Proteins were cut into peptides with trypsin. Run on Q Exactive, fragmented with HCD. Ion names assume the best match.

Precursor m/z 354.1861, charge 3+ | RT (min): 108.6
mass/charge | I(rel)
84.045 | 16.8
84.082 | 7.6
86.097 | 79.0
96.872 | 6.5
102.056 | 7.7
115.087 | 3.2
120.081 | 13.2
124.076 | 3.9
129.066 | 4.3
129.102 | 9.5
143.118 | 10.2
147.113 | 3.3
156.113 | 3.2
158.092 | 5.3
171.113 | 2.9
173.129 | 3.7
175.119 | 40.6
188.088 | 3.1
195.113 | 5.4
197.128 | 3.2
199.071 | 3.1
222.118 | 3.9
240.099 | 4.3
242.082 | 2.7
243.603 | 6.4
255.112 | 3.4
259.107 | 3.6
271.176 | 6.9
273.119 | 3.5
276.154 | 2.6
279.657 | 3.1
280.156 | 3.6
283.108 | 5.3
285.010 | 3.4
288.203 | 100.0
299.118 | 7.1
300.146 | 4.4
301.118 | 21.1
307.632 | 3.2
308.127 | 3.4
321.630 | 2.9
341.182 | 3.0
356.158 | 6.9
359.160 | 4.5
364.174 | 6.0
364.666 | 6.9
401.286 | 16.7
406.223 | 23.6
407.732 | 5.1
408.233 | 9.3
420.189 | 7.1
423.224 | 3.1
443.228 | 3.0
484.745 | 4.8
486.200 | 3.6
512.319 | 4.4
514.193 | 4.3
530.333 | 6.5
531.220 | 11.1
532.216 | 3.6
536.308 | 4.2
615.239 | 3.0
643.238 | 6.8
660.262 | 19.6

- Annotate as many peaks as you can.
  288.203 y_2, 86.097 imm L/I, 175.119 y_1, 660.262 b_5, 84.045 imm E-H2O, 401.286 y_3, 531.220 b_4, 102.056 imm E, 271.176 y_2-NH3, 643.238 b_5-NH3, 530.333 y_4, 158.092 y_1-NH3, 512.319 y_4-H2O, 514.193 b_4-NH3

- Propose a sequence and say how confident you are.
    QWSEEILR (prob. 0.98)

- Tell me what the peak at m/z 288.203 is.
  The peak at m/z 288.203 belongs to y_2, i.e. the last 2 residues (LR), charge 1+.

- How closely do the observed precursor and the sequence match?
  Against the calculated m/z of 354.1856, the error is +1.5 ppm.

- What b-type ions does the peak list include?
  b4 and b5.

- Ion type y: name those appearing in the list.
  y1, y2, y3 and y4.